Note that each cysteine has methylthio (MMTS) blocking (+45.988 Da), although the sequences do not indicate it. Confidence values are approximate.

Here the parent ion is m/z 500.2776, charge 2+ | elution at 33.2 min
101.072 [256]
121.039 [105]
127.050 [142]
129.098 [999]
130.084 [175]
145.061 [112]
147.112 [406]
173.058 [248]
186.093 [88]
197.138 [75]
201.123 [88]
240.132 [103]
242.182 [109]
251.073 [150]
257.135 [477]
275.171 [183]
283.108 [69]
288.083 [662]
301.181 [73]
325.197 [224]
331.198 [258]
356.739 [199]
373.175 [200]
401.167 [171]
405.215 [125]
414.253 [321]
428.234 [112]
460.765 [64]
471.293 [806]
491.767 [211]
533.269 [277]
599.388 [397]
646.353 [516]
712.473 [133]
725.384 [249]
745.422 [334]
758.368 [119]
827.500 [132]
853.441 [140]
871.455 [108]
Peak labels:
147.112  y1
275.171  y2
471.293  y4
599.388  y5
712.473  y6
356.739  y6^2
827.500  y7
414.253  y7^2
173.058  b2
288.083  b3
401.167  b4
725.384  b7
853.441  b8
130.084  y1-NH3
145.061  a2
373.175  a4
491.767  precursor-NH3^2
101.072  Imm-Q
Ranking: {"GDDLKPVQK": 0.99}
Elemental formula: C43H74N12O15; Theoretical neutral mass: 998.5397 Da; Error: +1.0 ppm; Explained intensity: 52%; Bond coverage: 6 of 8; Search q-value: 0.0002; Protein: Cystatin domain-containing protein (HPBE_LOCUS12496, A0A183FVV0); Taxon: Heligmosomoides polygyrus; Observed mass: 998.541 Da; Cleavage: one end was not made by the enzyme

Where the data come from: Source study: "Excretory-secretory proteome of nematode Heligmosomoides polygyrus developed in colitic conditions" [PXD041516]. The sample is from Heligmosomoides polygyrus bakeri. Sample details: material: excretory-secretory products; time: L4 stage (6 days post infection). Cleaved with trypsin. Instrument for these spectra: LTQ Orbitrap Elite.